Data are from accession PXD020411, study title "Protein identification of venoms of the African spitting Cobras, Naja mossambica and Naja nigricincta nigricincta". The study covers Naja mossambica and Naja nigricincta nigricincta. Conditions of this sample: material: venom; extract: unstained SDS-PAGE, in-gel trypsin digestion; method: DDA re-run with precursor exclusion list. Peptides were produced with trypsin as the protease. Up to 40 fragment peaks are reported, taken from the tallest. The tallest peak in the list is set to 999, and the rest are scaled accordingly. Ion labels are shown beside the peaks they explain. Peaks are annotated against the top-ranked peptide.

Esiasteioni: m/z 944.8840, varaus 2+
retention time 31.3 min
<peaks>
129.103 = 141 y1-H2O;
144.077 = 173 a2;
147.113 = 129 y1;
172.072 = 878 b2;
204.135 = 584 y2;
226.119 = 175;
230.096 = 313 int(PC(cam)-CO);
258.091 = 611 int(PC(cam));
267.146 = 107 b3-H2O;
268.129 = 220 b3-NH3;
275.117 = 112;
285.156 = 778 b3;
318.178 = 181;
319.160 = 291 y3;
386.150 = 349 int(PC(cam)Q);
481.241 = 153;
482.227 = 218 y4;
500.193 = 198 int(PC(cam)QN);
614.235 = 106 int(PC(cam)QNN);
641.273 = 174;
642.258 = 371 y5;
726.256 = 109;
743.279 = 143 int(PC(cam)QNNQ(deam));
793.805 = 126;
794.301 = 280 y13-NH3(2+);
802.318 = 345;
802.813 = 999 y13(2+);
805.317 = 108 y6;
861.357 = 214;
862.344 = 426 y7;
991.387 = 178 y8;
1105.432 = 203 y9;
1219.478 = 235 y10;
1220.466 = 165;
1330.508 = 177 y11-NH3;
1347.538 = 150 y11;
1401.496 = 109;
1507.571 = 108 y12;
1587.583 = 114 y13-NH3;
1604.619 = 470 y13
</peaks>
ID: NGLPC(cam)QNNQ(deam)GYC(cam)YN(deam)GK [90%]; NGLPC(cam)QNN(deam)QGYC(cam)YN(deam)GK [5%]
Same sequence; the site is what is uncertain.
Mods: carbamidomethylation on C5, deamidation on Q9, carbamidomethylation on C12 and deamidation on N14 | Molecular formula: C77H113N23O29S2 | Error: +1.0 ppm | Bonds covered: 14 of 15 | Neutral mass: 1887.753 Da